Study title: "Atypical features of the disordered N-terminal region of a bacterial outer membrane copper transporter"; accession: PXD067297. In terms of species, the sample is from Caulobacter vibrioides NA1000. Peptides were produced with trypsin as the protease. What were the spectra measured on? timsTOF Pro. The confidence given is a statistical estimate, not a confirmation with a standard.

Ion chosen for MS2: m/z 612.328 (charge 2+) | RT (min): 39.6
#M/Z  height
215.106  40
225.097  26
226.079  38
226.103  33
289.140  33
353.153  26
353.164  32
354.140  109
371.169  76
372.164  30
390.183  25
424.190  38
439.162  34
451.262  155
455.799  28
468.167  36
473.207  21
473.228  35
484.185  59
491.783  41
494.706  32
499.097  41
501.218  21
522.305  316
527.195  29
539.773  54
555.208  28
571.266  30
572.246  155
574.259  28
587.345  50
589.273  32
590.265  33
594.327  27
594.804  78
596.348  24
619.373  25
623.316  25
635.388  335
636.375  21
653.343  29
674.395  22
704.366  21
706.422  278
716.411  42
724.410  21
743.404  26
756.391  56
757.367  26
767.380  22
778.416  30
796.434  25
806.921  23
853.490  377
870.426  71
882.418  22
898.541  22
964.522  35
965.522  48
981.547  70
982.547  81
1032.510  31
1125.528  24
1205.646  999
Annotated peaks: y3 +YLR (451.262), y4 +A (522.305), y5 +L (635.388), y6 +A (706.422), y7 +F (853.490), y8 +Q (981.547), b3 +QNQ (371.169), b5 +FA (589.273), y8-NH3 (964.522), b2-H2O (225.097), b2-NH3 (226.079), b3-H2O (353.153), b3-NH3 (354.140), b4-NH3 (501.218), b5-H2O (571.266), b5-NH3 (572.246), b9-NH3 (1032.510), y8 isotope (982.547)
Putative peptide: QNQFALAYLR (confident, 99%)
Chemical formula: C56H86N16O15 | Calculated monoisotopic mass: 1222.6459 Da | Bonds covered: 6 of 9 | From protein: Tetratricopeptide repeat family protein (CCNA_01396, A0A0H3C996) | Protein positions: 289-298 | Organism: Caulobacter vibrioides | Observed mass: 1222.641 Da